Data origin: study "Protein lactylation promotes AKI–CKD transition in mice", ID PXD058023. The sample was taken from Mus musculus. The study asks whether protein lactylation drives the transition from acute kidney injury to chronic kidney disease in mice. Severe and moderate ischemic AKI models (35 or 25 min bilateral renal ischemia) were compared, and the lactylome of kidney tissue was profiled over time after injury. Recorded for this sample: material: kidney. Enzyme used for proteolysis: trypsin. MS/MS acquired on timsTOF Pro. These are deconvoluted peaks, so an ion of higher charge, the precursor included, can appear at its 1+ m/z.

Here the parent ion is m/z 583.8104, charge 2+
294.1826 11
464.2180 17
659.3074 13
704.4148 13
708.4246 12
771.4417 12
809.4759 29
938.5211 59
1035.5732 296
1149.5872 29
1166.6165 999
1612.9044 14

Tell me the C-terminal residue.
K, that is, lysine.

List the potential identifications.
MPETK[Lactyl]TIFK 90%

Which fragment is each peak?
294.1826,y2
659.3074,b5
708.4246,y5
809.4759,y6
938.5211,y7
1035.5732,y8
1166.6165,precursor

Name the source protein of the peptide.
Enoyl-[acyl-carrier-protein] reductase, mitochondrial (Mecr, Q9DCS3), residues 244 to 252.